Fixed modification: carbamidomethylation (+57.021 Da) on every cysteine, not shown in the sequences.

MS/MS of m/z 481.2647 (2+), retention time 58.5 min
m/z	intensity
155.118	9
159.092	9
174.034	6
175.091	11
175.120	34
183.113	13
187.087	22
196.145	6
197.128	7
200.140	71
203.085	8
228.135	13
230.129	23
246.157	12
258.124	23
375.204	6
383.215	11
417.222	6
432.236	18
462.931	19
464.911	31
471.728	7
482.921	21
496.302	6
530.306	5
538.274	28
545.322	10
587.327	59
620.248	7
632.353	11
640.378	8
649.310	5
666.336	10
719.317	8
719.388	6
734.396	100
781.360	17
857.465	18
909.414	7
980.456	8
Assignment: NLFGLNQR
How sure: confident
PTMs: none
Chemical formula: C42H68N14O12
Calculated mass: 960.5141 Da
Error: +0.8 ppm
Cleavages seen: 5 of 7
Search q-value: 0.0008
From protein: Bacterial surface antigen (D15) domain-containing protein (CHLRE_09g388097v5, A0A2K3DDY0)
Position in protein: 340-347
Annotation:
  175.120 y1
  200.140 a2
  228.135 b2
  375.204 b3
  417.222 y3
  530.306 y4
  587.327 y5
  734.396 y6
Further peaks fit a co-eluting peptide: AWMAAQDQPHER [z=3] - b2 258.124, y4 538.274, y5 666.336, y6 781.360, y7 909.414, y8 980.456

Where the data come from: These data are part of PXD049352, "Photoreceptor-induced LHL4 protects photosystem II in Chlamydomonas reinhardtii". Organism: Chlamydomonas reinhardtii. The peptides result from digestion with trypsin. Tandem mass spectra were obtained on Orbitrap Exploris 480.